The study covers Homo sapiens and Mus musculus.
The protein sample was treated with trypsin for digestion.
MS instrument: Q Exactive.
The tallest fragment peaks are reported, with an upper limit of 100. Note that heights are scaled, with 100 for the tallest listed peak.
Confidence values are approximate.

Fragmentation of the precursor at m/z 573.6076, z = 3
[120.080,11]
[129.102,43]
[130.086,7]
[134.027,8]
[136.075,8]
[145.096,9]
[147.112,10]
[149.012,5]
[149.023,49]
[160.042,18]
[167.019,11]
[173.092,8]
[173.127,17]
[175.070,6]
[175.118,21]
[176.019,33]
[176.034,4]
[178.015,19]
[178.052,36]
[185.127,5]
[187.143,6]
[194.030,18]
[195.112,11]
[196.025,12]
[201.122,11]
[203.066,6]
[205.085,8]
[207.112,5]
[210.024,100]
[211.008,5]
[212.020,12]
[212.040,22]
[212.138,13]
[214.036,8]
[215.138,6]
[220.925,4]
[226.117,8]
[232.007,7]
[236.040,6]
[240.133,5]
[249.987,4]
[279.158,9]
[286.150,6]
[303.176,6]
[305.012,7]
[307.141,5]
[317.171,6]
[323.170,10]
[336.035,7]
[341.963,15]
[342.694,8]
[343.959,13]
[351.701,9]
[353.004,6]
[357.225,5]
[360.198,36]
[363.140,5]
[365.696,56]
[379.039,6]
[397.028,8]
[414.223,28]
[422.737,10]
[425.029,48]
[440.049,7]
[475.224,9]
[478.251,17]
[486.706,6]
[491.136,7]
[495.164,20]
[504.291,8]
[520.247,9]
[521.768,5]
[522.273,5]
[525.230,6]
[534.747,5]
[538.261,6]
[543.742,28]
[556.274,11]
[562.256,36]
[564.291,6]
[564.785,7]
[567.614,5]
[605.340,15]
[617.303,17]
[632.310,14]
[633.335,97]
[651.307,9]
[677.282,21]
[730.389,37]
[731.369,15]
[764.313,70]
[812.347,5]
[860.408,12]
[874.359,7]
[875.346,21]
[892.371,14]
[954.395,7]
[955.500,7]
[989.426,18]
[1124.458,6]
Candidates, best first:
* LSRFEPPQSDSDGQR	near certain, 99%
Modifications: none
Calculated mass: 1717.8020 Da
Intensity explained: 45%
Backbone bonds with an ion: 13 of 14
Order not shown by the fragments: L1-S2
Ion assignments: 120.080 imm(F) | 173.127 a2 | 175.070 int(SD-CO) | 175.118 y1 | 195.112 int(PP) | 201.122 b2 | 203.066 int(SD) | 226.117 int(PQ) | 286.150 y2-NH3 | 303.176 y2 | 317.171 b5²⁺ | 323.170 int(PPQ) | 357.225 b3 | 360.198 y3 | 365.696 b6²⁺ | 414.223 b7²⁺ | 475.224 y4 | 478.251 b8²⁺ | 486.706 y9-NH3²⁺ | 504.291 b4 | 520.247 int(SRFE) | 521.768 b9²⁺ | 522.273 b9²⁺ isotope | 525.230 int(PPQSD) | 543.742 y10²⁺ | 562.256 y5 | 605.340 a5 | 633.335 b5 | 677.282 y6 | 730.389 b6 | 764.313 y7 | 874.359 y8-H2O | 875.346 y8-NH3 | 892.371 y8 | 955.500 b8 | 989.426 y9